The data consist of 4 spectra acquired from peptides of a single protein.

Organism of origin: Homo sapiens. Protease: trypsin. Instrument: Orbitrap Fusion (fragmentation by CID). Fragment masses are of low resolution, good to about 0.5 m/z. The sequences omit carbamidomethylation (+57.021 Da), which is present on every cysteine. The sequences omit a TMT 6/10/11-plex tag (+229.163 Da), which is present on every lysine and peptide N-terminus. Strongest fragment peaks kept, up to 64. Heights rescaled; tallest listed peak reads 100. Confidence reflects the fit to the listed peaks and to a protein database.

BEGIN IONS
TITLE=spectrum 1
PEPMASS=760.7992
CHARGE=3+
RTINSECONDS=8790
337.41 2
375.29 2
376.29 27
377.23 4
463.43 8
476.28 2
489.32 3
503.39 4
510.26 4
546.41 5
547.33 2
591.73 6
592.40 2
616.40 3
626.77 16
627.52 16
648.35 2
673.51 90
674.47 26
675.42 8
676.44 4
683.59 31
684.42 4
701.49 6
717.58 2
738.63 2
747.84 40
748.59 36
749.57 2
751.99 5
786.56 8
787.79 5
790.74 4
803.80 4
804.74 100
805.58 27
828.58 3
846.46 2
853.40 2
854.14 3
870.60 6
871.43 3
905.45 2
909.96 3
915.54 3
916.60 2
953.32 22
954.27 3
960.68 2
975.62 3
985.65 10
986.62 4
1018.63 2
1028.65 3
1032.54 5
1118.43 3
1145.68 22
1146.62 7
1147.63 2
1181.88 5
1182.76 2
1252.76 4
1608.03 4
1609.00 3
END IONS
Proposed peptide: LVSDIIDPVALEIPLSK
How sure: 99%
Fragment annotation:
376.29 y1
463.43 y2
673.51 y4
337.41 y4^2+
786.56 y5
915.54 y6
1028.65 y7
870.60 b6
985.65 b7
1252.76 b10
626.77 b10^2+
683.59 b11^2+
747.84 b12^2+
1608.03 b13
804.74 b13^2+
953.32 b16^2+
616.40 a4
377.23 y1 isotope
674.47 y4 isotope
871.43 b6 isotope
916.60 y6 isotope
986.62 b7 isotope
1609.00 b13 isotope

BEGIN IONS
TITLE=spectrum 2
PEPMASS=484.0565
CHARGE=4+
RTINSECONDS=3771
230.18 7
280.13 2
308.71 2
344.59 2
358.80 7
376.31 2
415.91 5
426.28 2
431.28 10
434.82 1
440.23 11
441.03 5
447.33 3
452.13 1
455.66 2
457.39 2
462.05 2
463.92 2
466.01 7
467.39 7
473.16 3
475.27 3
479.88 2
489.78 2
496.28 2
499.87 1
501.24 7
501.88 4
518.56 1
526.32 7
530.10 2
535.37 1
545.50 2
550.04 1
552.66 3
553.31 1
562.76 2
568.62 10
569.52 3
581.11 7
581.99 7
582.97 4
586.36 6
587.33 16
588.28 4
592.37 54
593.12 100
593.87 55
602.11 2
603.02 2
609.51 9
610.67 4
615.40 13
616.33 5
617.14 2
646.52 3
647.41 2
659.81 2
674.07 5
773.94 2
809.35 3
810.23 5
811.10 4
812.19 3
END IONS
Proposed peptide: KENMKPAAK
How sure: 98%
Fragment annotation:
447.33 y2
615.40 y4
609.51 y7^2+
674.07 y8^2+
587.33 b1
440.23 b5^3+
588.28 b1 isotope
616.33 y4 isotope

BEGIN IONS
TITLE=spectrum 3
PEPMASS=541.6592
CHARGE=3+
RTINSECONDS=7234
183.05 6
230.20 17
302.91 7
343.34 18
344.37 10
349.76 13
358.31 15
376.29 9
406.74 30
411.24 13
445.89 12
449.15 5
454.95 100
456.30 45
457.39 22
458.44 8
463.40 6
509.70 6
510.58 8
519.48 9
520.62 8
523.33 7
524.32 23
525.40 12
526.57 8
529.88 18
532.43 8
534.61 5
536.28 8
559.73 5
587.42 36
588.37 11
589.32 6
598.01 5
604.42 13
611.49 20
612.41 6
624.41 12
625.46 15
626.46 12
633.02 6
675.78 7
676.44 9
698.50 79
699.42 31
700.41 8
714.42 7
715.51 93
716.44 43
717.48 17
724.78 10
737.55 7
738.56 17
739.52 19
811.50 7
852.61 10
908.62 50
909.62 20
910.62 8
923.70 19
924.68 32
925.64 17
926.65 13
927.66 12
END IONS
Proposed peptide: LLMQPLSSIHVR
How sure: 99%
Fragment annotation:
411.24 y3
524.32 y4
611.49 y5
698.50 y6
349.76 y6^2+
811.50 y7
908.62 y8
454.95 y8^2+
343.34 b1
456.30 b2
587.42 b3
715.51 b4
463.40 b6^2+
598.01 b9-18^2+
588.37 b3 isotope
612.41 y5 isotope
699.42 y6 isotope
716.44 b4 isotope
909.62 y8 isotope

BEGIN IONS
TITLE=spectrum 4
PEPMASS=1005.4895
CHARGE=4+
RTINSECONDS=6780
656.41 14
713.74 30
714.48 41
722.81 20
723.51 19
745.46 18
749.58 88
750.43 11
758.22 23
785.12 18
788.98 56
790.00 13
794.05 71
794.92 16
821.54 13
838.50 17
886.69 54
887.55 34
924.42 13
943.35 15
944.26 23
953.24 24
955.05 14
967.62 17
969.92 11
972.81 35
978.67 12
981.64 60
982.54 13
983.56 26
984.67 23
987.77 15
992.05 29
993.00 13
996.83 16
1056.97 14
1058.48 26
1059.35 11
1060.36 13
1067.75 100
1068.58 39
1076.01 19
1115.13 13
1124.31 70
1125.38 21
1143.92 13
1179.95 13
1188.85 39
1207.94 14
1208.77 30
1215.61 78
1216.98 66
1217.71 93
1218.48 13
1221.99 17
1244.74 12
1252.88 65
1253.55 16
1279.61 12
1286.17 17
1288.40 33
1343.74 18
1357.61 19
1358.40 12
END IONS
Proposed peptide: LNAQTEISEQTAAGELDGGNDVSDLHSSEETNTK
How sure: 99%
Fragment annotation:
821.54 y5
745.46 y11^2+
788.98 y12^2+
838.50 y13^2+
1067.75 y18^2+
1188.85 y20^2+
1216.98 y21^2+
1252.88 y22^2+
1288.40 y23^2+
656.41 b4
1215.61 b9
1343.74 b10
1221.99 b22^2+
1357.61 y10-17
981.64 y16^2+ or b7-18
1115.13 b20^2+ or y19-18^2+
1124.31 y19^2+ or y8

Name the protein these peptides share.
Telomere-associated protein RIF1 (RIF1, Q5UIP0).